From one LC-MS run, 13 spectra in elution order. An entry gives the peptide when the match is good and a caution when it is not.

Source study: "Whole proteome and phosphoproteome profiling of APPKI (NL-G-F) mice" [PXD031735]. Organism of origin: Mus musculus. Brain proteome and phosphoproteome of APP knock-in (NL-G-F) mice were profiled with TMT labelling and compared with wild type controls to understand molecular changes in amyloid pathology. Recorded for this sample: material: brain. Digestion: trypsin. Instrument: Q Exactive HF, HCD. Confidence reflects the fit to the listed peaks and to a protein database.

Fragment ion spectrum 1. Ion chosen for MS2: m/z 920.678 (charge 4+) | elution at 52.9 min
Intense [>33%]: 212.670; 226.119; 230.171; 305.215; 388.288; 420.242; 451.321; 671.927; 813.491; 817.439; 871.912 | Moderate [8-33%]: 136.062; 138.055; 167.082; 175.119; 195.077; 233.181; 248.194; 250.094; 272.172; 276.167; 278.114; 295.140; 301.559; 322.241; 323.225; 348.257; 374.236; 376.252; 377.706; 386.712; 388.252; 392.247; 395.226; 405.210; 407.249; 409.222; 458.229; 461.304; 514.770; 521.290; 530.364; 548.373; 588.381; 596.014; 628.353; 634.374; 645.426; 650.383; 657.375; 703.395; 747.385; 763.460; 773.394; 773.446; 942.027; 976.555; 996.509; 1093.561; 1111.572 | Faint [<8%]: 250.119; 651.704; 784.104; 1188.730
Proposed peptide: [TMTpro]-DTLS[Phospho]NPQS[Phospho]PQPS[Phospho]PYNS[Phospho]PK[TMTpro]PQHK[TMTpro] (confidence 0.60); [TMTpro]-DTLS[Phospho]NPQS[Phospho]PQPSPY[Phospho]NS[Phospho]PK[TMTpro]PQHK[TMTpro] (confidence 0.15); [TMTpro]-DTLS[Phospho]NPQSPQPS[Phospho]PY[Phospho]NS[Phospho]PK[TMTpro]PQHK[TMTpro] (confidence 0.10)
Organism: Mus musculus; Measured neutral mass: 3678.683 Da
Assigned peaks for the leading candidate: y1 451.32, y2 588.38, y4 813.49, y4++ 407.25, y6++ 671.93, b1 420.24, b2 521.29, b3 634.37, y8-H3PO4++ 763.46, b4-H3PO4 703.40, b5-H3PO4 817.44, a1 392.25, intact tag 305.22

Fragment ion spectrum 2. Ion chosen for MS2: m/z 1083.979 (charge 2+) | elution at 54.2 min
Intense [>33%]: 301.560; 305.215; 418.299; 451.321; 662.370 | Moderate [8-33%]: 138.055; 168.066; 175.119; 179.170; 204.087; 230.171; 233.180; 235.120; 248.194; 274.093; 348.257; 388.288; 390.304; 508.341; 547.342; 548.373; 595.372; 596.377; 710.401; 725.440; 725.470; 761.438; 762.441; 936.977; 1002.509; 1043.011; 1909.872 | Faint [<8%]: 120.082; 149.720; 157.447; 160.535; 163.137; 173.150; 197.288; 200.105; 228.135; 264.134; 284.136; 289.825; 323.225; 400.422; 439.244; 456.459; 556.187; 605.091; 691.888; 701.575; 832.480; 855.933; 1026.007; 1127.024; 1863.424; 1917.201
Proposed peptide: [TMTpro]-IEERY[Phospho]RPS[Phospho]M[Oxidation]EGYR with an M+1 precursor (confidence 0.30); [TMTpro]-IEERYRPS[Phospho]M[Oxidation]EGY[Phospho]R with an M+1 precursor (confidence 0.25); [TMTpro]-IEERY[Phospho]RPSM[Oxidation]EGY[Phospho]R with an M+1 precursor (confidence 0.05)
Measured neutral mass: 2165.943 Da (M+1 peak)
Assigned peaks for the leading candidate: y1 175.12, b1 418.30, b2 547.34, b4 832.48, a1 390.30, intact tag 305.22

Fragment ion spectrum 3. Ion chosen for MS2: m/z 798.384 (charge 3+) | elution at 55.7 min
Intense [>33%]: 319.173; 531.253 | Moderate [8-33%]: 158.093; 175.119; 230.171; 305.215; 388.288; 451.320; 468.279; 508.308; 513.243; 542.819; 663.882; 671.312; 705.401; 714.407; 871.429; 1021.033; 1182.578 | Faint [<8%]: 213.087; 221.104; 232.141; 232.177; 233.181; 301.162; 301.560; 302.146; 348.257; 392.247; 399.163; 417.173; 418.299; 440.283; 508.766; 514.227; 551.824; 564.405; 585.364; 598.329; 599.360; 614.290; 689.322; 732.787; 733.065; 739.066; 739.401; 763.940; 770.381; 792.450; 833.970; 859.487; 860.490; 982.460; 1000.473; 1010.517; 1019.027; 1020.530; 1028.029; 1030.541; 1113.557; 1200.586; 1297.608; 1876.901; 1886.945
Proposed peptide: [TMTpro]-YK[TMTpro]N[Deamidated]S[Phospho]LET[Phospho]VGTPDSGR (confidence 0.90)
Organism: Mus musculus; Measured neutral mass: 2392.130 Da; Order taken from the database: K2-N3, S4-V8, G9-T10, P11-D12
Assigned peaks: y1 175.12, y2 232.14, y3 319.17, y5 531.25, y7 689.32, b1 468.28, b3++ 508.31, y1-NH3 158.09, y3-H2O 301.16, y3-NH3 302.15, y4-NH3 417.17, y5-H2O 513.24, y5-NH3 514.23, y6-H2O 614.29, y7-H2O 671.31, y8-H2O 770.38, y9-H3PO4 871.43, y10-H3PO4 1000.47, y11-H3PO4 1113.56, b4-H3PO4++ 542.82, b5-H3PO4++ 599.36, b6-H3PO4++ 663.88, a1 440.28, int PD 213.09, intact tag 305.22

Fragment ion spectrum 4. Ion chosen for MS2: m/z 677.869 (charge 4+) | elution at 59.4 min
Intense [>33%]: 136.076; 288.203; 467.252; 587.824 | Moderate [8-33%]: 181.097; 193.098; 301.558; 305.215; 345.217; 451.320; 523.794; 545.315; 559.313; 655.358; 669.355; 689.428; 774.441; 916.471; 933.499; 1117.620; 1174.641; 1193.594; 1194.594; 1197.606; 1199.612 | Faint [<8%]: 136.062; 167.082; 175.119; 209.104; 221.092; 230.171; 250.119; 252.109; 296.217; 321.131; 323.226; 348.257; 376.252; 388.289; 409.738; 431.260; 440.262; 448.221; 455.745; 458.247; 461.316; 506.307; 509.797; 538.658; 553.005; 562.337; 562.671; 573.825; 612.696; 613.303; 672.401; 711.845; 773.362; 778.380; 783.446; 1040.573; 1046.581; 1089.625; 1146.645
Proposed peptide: unidentified
Measured neutral mass: 2707.447 Da

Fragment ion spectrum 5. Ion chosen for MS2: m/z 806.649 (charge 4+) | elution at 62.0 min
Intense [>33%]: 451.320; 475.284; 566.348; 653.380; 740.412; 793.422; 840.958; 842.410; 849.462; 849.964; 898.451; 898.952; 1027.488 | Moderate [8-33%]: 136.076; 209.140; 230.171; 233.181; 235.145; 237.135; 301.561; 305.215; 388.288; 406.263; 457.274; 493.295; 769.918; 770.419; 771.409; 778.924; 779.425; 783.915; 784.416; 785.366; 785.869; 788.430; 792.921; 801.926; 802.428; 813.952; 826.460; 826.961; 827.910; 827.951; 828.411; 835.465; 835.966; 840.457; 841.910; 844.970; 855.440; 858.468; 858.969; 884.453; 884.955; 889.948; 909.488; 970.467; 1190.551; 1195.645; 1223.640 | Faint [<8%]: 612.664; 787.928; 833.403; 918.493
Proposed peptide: [TMTpro]-TSPT[Phospho]SGEGTRPGGIIHVYGDDSSDK[TMTpro] with an M+2 precursor (confidence 0.35); [TMTpro]-TSPTS[Phospho]GEGTRPGGIIHVYGDDSSDK[TMTpro] with an M+2 precursor (confidence 0.30); [TMTpro]-TS[Phospho]PTSGEGTRPGGIIHVYGDDSSDK[TMTpro] with an M+2 precursor (confidence 0.25)
Measured neutral mass: 3222.567 Da (M+2 peak)
Assigned peaks for the leading candidate: y1 451.32, y2 566.35, y3 653.38, y4 740.41, y5 855.44, y6 970.47, y7 1027.49, y8 1190.55, b1 406.26, b2 493.30, b13++ 785.37, b14++ 841.91, b15++ 898.45, b2-H2O 475.28, b14-H3PO4++ 792.92, b14-NH3++ 833.40, b15-H3PO4++ 849.46, int HV-CO 209.14, int HV 237.14, Imm-Y 136.08, intact tag 305.22, b13++ isotope 785.87, b14-H3PO4++ isotope 793.42, b14++ isotope 842.41, b15-H3PO4++ isotope 849.96, b15++ isotope 898.95

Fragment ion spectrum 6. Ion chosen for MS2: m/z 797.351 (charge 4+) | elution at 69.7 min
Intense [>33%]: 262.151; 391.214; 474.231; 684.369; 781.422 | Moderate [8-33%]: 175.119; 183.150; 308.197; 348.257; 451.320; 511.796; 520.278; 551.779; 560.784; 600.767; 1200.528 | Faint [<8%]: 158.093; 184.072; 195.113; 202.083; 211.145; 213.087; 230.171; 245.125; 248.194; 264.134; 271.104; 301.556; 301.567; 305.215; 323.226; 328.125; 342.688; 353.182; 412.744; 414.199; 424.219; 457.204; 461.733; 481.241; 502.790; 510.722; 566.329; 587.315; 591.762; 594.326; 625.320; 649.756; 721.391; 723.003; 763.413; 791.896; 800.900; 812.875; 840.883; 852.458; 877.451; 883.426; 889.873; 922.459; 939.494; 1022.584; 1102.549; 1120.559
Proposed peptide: [TMTpro]-S[Phospho]RS[Phospho]RS[Phospho]PT[Phospho]PPSAAGLGSNSAPPIPDSR (confidence 0.80)
Measured neutral mass: 3185.375 Da
Assigned peaks: y1 175.12, y2 262.15, y4 474.23, y5 587.32, y6 684.37, y6++ 342.69, y7 781.42, y7++ 391.21, y8 852.46, y9 939.49, y1-NH3 158.09, y2-NH3 245.13, y4-NH3 457.20, y7-H2O 763.41, y9-NH3 922.46, y9-NH3++ 461.73, b5-H3PO4++ 510.72, b7-H3PO4++ 649.76, b13-H3PO4++ 889.87, int PI-CO 183.15, int SN-H2O 184.07, int PP 195.11, int SN 202.08, int PI 211.15, int PD 213.09, int PPI 308.20, int PPSA 353.18, int PPSAA 424.22, int PPSAAG 481.24, int PPIPD 520.28, intact tag 305.22

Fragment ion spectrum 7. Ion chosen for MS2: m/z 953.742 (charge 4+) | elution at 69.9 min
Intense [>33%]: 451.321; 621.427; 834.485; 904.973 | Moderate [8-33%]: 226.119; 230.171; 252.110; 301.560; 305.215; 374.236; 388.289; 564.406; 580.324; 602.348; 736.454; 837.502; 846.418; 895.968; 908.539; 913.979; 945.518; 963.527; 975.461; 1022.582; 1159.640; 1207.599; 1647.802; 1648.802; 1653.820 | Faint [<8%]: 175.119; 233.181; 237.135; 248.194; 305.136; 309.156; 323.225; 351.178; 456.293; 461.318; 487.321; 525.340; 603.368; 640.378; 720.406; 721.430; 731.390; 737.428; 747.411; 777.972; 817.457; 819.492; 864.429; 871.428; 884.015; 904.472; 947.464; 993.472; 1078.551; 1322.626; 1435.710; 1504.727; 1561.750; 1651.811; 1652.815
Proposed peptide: [TMTpro]-RK[TMTpro]SS[Phospho]SS[Phospho]VHLM[Oxidation]EPQTTVVHNATDGIK[TMTpro] with an M+1 precursor (confidence 0.20); [TMTpro]-RK[TMTpro]S[Phospho]SSS[Phospho]VHLM[Oxidation]EPQTTVVHNATDGIK[TMTpro] with an M+1 precursor (confidence 0.15); [TMTpro]-RK[TMTpro]SS[Phospho]S[Phospho]SVHLM[Oxidation]EPQTTVVHNATDGIK[TMTpro] with an M+1 precursor (confidence 0.15); [TMTpro]-RK[TMTpro]S[Phospho]SS[Phospho]SVHLM[Oxidation]EPQTTVVHNATDGIK[TMTpro] with an M+1 precursor (confidence 0.10)
Measured neutral mass: 3810.939 Da (M+1 peak)
Assigned peaks for the leading candidate: y1 451.32, y2 564.41, y3 621.43, y4 736.45, y5 837.50, y6 908.54, y7 1022.58, y8 1159.64, y8++ 580.32, b1 461.32, y5-H2O 819.49, b4-H3PO4++ 525.34, int VHN 351.18, intact tag 305.22

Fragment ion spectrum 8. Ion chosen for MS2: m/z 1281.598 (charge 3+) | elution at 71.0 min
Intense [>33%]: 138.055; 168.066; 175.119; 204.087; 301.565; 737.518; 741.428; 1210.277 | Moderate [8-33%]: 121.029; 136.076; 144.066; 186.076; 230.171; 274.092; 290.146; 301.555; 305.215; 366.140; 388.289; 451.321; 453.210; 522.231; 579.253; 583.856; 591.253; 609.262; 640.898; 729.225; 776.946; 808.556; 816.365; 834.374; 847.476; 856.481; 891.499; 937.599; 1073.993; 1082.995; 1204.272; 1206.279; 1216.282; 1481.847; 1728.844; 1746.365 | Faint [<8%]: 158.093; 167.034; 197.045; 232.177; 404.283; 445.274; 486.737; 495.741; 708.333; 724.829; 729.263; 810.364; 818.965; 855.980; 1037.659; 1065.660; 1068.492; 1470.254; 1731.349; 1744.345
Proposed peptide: [TMTpro]-K[TMTpro]AEGATLS[Phospho]NATGAVESTSQAGDRGSVSS[Phospho]YDR with an M+2 precursor (confidence 0.25); [TMTpro]-K[TMTpro]AEGATLSNATGAVES[Phospho]TSQAGDRGSVSS[Phospho]YDR with an M+2 precursor (confidence 0.10); [TMTpro]-K[TMTpro]AEGATLSNAT[Phospho]GAVESTSQAGDRGSVSS[Phospho]YDR with an M+2 precursor (confidence 0.10); [TMTpro]-K[TMTpro]AEGATLSNATGAVESTSQAGDRGS[Phospho]VSS[Phospho]YDR with an M+2 precursor (confidence 0.10)
Measured neutral mass: 3841.772 Da (M+2 peak)
Assigned peaks for the leading candidate: y1 175.12, y2 290.15, y3 453.21, b1 737.52, b2 808.56, b3 937.60, b5 1065.66, b6++ 583.86, y1-NH3 158.09, y4-H3PO4 522.23, y5-H3PO4 609.26, y6-H3PO4 708.33, a5 1037.66, Imm-Y 136.08, intact tag 305.22

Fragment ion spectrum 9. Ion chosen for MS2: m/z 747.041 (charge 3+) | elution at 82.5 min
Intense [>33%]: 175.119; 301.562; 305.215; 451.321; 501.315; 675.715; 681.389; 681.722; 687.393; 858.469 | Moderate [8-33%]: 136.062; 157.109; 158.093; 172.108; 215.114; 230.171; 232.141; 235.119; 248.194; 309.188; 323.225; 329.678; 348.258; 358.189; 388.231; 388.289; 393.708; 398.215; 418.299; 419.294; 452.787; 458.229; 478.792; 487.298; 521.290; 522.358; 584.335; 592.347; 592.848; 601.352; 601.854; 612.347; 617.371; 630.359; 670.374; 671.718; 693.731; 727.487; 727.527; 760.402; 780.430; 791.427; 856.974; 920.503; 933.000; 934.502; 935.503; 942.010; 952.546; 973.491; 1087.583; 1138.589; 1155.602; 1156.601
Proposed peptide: [TMTpro]-RSS[Phospho]IRS[Phospho]IDVEELGVGR with an M+2 precursor (confidence 0.65); [TMTpro]-RS[Phospho]SIRS[Phospho]IDVEELGVGR with an M+2 precursor (confidence 0.30)
Organism: Mus musculus; Measured neutral mass: 2238.101 Da (M+2 peak)
Assigned peaks for the leading candidate: y1 175.12, y2 232.14, y4 388.23, y5 501.32, y6 630.36, y8 858.47, y9 973.49, y1-H2O 157.11, y1-NH3 158.09, y2-NH3 215.11, y6-H2O 612.35, y11-H3PO4 1155.60, b3-H3PO4 617.37, b3-H3PO4++ 309.19, intact tag 305.22, y11-H3PO4 isotope 1156.60

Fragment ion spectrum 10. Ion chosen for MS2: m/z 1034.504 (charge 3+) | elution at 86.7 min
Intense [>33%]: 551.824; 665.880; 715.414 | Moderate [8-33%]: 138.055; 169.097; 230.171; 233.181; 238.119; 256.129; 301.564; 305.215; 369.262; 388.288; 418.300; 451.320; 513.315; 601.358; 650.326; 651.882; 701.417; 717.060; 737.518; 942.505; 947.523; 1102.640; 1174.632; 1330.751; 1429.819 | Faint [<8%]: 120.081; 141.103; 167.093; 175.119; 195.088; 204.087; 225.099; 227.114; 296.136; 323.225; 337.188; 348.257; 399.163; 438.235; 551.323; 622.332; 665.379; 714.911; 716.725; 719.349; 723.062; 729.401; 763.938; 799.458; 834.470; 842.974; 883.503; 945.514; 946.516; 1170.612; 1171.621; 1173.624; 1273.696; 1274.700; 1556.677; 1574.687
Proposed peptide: [TMTpro]-K[TMTpro]YSDVEVPASVTGHSFAS[Phospho]DGDSGT (confidence 0.20); [TMTpro]-K[TMTpro]YSDVEVPASVTGHS[Phospho]FASDGDSGT (confidence 0.20); [TMTpro]-K[TMTpro]YSDVEVPASVTGHSFASDGDS[Phospho]GT (confidence 0.15); [TMTpro]-K[TMTpro]YSDVEVPASVT[Phospho]GHSFASDGDSGT (confidence 0.10)
Measured neutral mass: 3100.490 Da
Assigned peaks for the leading candidate: b1 737.52, b1++ 369.26, b4 1102.64, b4++ 551.82, b5++ 601.36, b6 1330.75, b6++ 665.88, b7 1429.82, b7++ 715.41, b8++ 763.94, b9++ 799.46, b10++ 842.97, y17-H3PO4 1574.69, b11-H2O++ 883.50, int PA-CO 141.10, int GH-CO 167.09, int PA 169.10, int GH 195.09, int HS 225.10, int PAS-H2O 238.12, int PAS 256.13, int TGH 296.14, Imm-F 120.08, intact tag 305.22

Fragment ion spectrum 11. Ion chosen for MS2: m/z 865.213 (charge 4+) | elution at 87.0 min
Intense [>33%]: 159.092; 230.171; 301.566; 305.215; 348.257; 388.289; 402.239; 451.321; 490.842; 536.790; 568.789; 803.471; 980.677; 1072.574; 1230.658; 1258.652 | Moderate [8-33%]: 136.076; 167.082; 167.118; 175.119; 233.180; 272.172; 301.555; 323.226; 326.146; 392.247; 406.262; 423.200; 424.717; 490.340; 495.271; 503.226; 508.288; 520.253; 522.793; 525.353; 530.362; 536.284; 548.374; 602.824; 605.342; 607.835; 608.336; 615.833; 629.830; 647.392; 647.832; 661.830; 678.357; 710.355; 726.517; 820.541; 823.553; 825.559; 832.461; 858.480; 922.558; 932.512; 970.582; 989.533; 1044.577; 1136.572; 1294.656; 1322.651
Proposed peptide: [TMTpro]-RQVDEGM[Oxidation]WPPPNNLLNQS[Phospho]PK[TMTpro]K[TMTpro] with an M+1 precursor (confidence 0.75)
Measured neutral mass: 3456.823 Da (M+1 peak)
Assigned peaks: y1 451.32, y3 980.68, y3++ 490.84, b4 803.47, b4++ 402.24, b5 932.51, b6 989.53, b6++ 495.27, b7 1136.57, b7++ 568.79, b8 1322.65, b8++ 661.83, b9++ 710.36, y4-H3PO4++ 525.35, y12-H3PO4++ 970.58, b7-CH4SO 1072.57, b8-CH4SO 1258.65, a8 1294.66, int PNN 326.15, int PPNN 423.20, int PPPNN 520.25, int PPNNL 536.28, Imm-W 159.09, intact tag 305.22

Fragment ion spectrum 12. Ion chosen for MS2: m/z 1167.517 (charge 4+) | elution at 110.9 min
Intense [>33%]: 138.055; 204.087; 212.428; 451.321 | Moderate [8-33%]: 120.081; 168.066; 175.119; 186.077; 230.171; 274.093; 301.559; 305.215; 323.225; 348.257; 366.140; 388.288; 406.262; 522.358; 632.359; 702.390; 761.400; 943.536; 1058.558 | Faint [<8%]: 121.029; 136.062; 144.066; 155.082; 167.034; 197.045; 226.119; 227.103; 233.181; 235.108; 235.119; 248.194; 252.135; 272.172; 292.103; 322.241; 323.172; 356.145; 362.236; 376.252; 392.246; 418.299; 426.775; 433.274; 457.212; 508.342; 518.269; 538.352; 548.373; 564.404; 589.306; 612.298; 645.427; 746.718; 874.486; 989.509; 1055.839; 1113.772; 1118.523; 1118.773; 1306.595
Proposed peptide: [TMTpro]-TPEELDDSDFETEDFDVRS[Phospho]RTS[Phospho]VQTEDDQLIAGQSAR with an M+1 precursor (confidence 0.10); [TMTpro]-TPEELDDSDFETEDFDVRSRTS[Phospho]VQT[Phospho]EDDQLIAGQSAR with an M+1 precursor (confidence 0.10); [TMTpro]-TPEELDDSDFET[Phospho]EDFDVRSRTS[Phospho]VQTEDDQLIAGQSAR with an M+1 precursor (confidence 0.10); [TMTpro]-TPEELDDSDFETEDFDVRS[Phospho]RTSVQT[Phospho]EDDQLIAGQSAR with an M+1 precursor (confidence 0.10)
Measured neutral mass: 4666.039 Da (M+1 peak)
Assigned peaks for the leading candidate: y1 175.12, y5 518.27, y6 589.31, y7 702.39, y9 943.54, y10 1058.56, b1 406.26, b3 632.36, b4 761.40, b5 874.49, b6 989.51, b9 1306.60, Imm-F 120.08, intact tag 305.22

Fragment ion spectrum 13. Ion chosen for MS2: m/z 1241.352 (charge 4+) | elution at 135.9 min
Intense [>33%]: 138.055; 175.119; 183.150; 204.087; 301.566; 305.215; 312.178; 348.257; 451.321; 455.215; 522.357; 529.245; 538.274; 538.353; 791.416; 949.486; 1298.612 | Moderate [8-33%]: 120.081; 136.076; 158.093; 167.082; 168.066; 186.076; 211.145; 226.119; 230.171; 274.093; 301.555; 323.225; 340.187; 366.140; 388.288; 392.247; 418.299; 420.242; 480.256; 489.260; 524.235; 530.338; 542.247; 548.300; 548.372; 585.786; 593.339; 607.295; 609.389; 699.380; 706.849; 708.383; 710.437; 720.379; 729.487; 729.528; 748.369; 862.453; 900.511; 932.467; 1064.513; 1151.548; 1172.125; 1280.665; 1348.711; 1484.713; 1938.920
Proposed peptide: [TMTpro]-RS[Phospho]WQDLIETPLTSSGLHYLQTLPLEDSVFSDSAAIS[Phospho]PEHR with an M+2 precursor (confidence 0.90)
Organism: Mus musculus; Measured neutral mass: 4961.379 Da (M+2 peak); Order taken from the database: R1-D5, I7-E8, T9-D31, S32-S36, P37-E38
Assigned peaks: y1 175.12, y2 312.18, y4 538.27, y9++ 524.24, b5++ 529.25, b6++ 585.79, b8++ 706.85, y1-NH3 158.09, y5-H3PO4 607.30, y6-H3PO4 720.38, y7-H3PO4 791.42, y9-H3PO4 949.49, y10-H3PO4 1064.51, y11-H3PO4 1151.55, y12-H3PO4 1298.61, y14-H3PO4 1484.71, y18-H3PO4 1938.92, b2-H3PO4 530.34, b5-H3PO4++ 480.26, b7-H3PO4++ 593.34, b9-H3PO4++ 708.38, b9-H2O++ 748.37, int PL-CO 183.15, int PL 211.15, int PLE 340.19, int PLED 455.22, int PLEDS 542.25, Imm-F 120.08, Imm-Y 136.08, intact tag 305.22